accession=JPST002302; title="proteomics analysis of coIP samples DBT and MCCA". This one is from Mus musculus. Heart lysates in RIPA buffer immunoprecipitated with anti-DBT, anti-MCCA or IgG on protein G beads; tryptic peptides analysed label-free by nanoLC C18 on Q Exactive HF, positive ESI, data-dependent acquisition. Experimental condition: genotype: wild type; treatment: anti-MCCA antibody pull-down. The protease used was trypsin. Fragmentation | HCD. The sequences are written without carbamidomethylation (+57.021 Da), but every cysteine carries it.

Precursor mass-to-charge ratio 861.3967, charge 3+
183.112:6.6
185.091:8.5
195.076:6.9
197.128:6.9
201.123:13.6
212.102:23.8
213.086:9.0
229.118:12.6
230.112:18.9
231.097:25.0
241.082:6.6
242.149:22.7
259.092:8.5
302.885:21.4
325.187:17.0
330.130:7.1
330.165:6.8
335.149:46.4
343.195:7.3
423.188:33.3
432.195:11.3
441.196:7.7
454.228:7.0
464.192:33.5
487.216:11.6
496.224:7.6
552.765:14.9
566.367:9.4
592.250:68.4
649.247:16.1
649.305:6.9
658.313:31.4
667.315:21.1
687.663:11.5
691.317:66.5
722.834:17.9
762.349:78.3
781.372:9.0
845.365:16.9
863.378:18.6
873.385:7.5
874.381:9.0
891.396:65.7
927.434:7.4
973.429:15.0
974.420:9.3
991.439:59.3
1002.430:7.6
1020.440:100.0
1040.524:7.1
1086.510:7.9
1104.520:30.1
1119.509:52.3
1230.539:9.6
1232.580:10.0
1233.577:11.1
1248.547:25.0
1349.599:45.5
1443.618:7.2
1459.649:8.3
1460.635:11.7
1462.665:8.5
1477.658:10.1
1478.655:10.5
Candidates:
- K(carb)M(ox)ESDLTQLQTEVEEAVQECR	65%
- (carb)-KM(ox)ESDLTQLQTEVEEAVQECR	20%
Localization is not certain.
From protein: Myosin-6 (Myh6, Q02566)
Location: 1731-1751
Taxon: Mus musculus
Precursor neutral mass: 2581.168 Da
Peak annotations, assuming the first: 335.149 = y2 +CR; 464.192 = y3 +E; 592.250 = y4 +Q; 691.317 = y5 +V; 762.349 = y6 +A; 891.396 = y7 +E; 1020.440 = y8 +E; 1119.509 = y9 +V; 1248.547 = y10 +E; 1349.599 = y11 +T; 1477.658 = y12 +Q; 1233.577 = b10; 873.385 = y7-H2O; 1002.430 = y8-H2O; 1230.539 = y10-H2O; 1459.649 = y12-H2O; 1460.635 = y12-NH3; 974.420 = b8-H2O; 201.123 = int(DL-CO); 212.102 = int(TQ-H2O); 213.086 = int(TE-H2O); 229.118 = int(DL); 230.112 = int(TQ); 231.097 = int(TE); 241.082 = int(EE-H2O); 242.149 = int(QL); 259.092 = int(EE); 325.187 = int(LTQ-H2O); 330.130 = int(EEA); 330.165 = int(DLT); 343.195 = int(LTQ); 1478.655 = y12 isotope